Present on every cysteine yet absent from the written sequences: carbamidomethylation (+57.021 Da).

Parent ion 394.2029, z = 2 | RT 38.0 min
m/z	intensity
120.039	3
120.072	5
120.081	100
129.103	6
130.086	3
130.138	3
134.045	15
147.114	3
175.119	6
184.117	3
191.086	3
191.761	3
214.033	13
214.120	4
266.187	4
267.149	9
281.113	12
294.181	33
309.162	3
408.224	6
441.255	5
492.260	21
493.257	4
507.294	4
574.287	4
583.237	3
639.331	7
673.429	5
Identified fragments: 134.05 = y1 | 281.11 = y2 | 574.29 = y5 | 214.12 = b2 | 408.22 = b4 | 507.29 = b5 | 294.18 = PPV internal | 120.08 = F immonium
Assignment: VNPPVFD
Probability: 0.90
PTMs: none
Monoisotopic mass: 786.3912 Da
Bond coverage: 4 of 6
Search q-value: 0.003
Protein: Profilin (pfn1, E7F0A1)
Position in protein: 125-131
Organism: Danio rerio
Neutral mass: 786.391 Da
Residues whose order the peaks leave open: V1-N2

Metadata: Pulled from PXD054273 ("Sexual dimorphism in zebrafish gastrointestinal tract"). The biological material was derived from Danio rerio. Sample details: material: gastrointestinal tract. The protease here was trypsin. Acquisition: HCD on Q Exactive HF.